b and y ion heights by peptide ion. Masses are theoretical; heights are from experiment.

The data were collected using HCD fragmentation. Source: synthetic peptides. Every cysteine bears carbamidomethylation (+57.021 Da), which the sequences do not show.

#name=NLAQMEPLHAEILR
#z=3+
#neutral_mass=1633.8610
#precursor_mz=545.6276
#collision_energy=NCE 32
Peak	ProductMz	int %	ion
1	175.119	24	y1
2	228.134	47	b2
3	288.203	6	y2
4	299.171	14	b3
5	369.716	32	y6++
6	401.287	4	y3
7	474.785	67	y8++
8	539.306	7	y9++
9	601.367	42	y5
10	604.826	25	y10++
11	674.340	7	b12++
12	704.374	58	y12++
13	738.426	33	y6
14	851.510	7	y7
15	948.562	100	y8
16	1077.605	20	y9
17	1208.646	22	y10

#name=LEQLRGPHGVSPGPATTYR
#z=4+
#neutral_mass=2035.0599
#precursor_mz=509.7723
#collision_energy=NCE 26
Peak	ProductMz	int %	ion
1	175.119	1	y1
2	220.119	1	y3++
3	243.134	1	b2
4	270.642	3	y4++
5	338.182	4	y2
6	354.687	26	y6++
7	363.205	1	b10+++
8	371.193	1	b3
9	392.216	1	b11+++
10	424.567	1	b12+++
11	431.725	1	y8++
12	439.230	11	y3
13	443.574	3	b13+++
14	466.259	1	b8++
15	475.241	1	y9++
16	475.925	2	b14+++
17	494.770	3	b9++
18	499.604	8	b15+++
19	533.286	3	b16+++
20	540.278	35	y4
21	544.304	8	b10++
22	587.820	27	b11++
23	598.652	1	y17+++
24	611.315	17	y5
25	621.323	1	b18+++
26	636.346	1	b12++
27	640.378	1	b5
28	664.857	100	b13++
29	708.367	4	y6
30	713.383	1	b14++
31	748.902	5	b15++
32	765.389	2	y7
33	799.426	1	b16++
34	931.511	1	b8
35	1087.601	1	b10
36	1174.633	1	b11

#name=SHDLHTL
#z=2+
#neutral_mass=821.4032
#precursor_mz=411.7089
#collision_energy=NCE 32
Peak	ProductMz	int %	ion
1	132.102	10	y1
2	225.098	100	b2
3	233.150	31	y2
4	295.638	35	b5++
5	340.125	17	b3
6	346.162	19	b6++
7	368.193	8	y6++
8	370.208	19	y3
9	453.209	16	b4
10	483.293	7	y4
11	590.268	15	b5
12	598.320	11	y5

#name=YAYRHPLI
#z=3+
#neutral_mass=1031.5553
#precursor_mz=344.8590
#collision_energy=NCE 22
Peak	ProductMz	int %	ion
1	132.102	55	y1
2	235.108	6	b2
3	245.186	8	y2
4	342.239	22	y3
5	346.169	39	b5++
6	394.696	24	b6++
7	399.735	20	y6++
8	435.253	100	y7++
9	451.238	32	b7++
10	554.272	8	b4
11	635.399	3	y5
12	691.331	72	b5

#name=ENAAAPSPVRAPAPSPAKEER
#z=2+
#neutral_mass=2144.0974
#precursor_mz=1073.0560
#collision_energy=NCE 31
Peak	ProductMz	int %	ion
1	175.119	15	y1
2	304.162	17	y2
3	315.130	2	b3
4	386.167	6	b4
5	729.389	3	y6
6	844.958	4	y16++
7	913.474	3	y8
8	1008.535	14	y20++
9	1064.548	100	b11
10	1081.564	8	y10
11	1152.601	5	y11
12	1841.950	5	b19
13	1970.993	3	b20

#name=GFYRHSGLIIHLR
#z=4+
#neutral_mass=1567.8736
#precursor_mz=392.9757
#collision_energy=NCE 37
Peak	ProductMz	int %	ion
1	175.119	65	y1
2	205.097	8	b2
3	213.135	32	y3++
4	269.677	8	y4++
5	288.203	65	y2
6	326.219	4	y5++
7	331.164	5	b5++
8	374.680	10	b6++
9	403.191	26	b7++
10	425.262	100	y3
11	459.733	10	b8++
12	516.275	2	b9++
13	523.317	5	y9++
14	524.262	9	b4
15	538.346	71	y4
16	651.430	26	y5
17	661.320	5	b5
18	748.353	6	b6
19	764.514	1	y6
20	805.374	17	b7
21	821.536	4	y7
22	908.568	4	y8
23	918.458	13	b8

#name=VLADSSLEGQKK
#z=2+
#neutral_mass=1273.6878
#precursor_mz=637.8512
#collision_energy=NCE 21
Peak	ProductMz	int %	ion
1	147.113	9	y1
2	213.160	58	b2
3	275.208	4	y2
4	284.197	11	b3
5	399.224	23	b4
6	460.288	18	y4
7	496.256	5	y9++
8	531.775	100	y10++
9	588.317	45	y11++
10	589.330	11	y5
11	702.414	4	y6
12	789.446	14	y7
13	815.415	3	b8
14	876.479	32	y8
15	991.505	30	y9
16	1000.495	4	b10
17	1062.543	93	y10

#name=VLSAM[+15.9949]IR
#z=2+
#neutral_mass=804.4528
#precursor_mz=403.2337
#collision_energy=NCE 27
Peak	ProductMz	int %	ion
1	175.119	2	y1
2	213.160	16	b2
3	253.641	1	y4++
4	288.203	1	y2
5	297.157	1	y5++
6	300.192	1	b3
7	353.699	3	y6++
8	435.238	3	y3
9	506.276	7	y4
10	593.308	100	y5
11	706.392	16	y6

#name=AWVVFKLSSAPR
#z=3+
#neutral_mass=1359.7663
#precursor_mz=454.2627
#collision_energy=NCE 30
Peak	ProductMz	int %	ion
1	175.119	21	y1
2	258.124	76	b2
3	272.172	8	y2
4	343.209	4	y3
5	357.192	7	b3
6	379.730	30	y7++
7	430.241	21	y4
8	453.264	35	y8++
9	502.798	30	y9++
10	517.273	77	y5
11	552.332	69	y10++
12	630.357	100	y6
13	758.452	30	y7
14	905.520	37	y8
15	1004.589	2	y9

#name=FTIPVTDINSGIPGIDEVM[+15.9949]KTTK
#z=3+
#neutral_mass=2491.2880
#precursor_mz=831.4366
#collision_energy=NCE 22
Peak	ProductMz	int %	ion
1	147.113	2	y1
2	249.123	19	b2
3	362.207	5	y6++
4	362.207	5	b3
5	617.821	8	y11++
6	803.411	14	y15++
7	859.953	3	y16++
8	917.467	6	y17++
9	967.991	11	y18++
10	1017.525	5	y19++
11	1066.051	100	y20++
12	1088.562	5	b10
13	1122.593	7	y21++
14	1123.075	8	b21++
15	1137.582	4	y10
16	1234.635	5	y11

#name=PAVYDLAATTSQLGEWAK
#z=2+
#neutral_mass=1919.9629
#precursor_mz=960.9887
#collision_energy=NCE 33
Peak	ProductMz	int %	ion
1	147.113	7	y1
2	169.097	100	b2
3	218.150	8	y2
4	268.166	70	b3
5	404.229	26	y3
6	431.229	15	b4
7	533.272	11	y4
8	546.256	43	b5
9	590.293	36	y5
10	659.340	12	b6
11	703.377	22	y6
12	730.377	13	b7
13	801.414	5	b8
14	831.436	4	y7
15	918.468	19	y8
16	1019.516	22	y9
17	1120.563	33	y10
18	1191.600	44	y11
19	1262.638	48	y12
20	1375.722	18	y13
21	1490.749	22	y14
22	1653.812	16	y15
23	1752.880	3	y16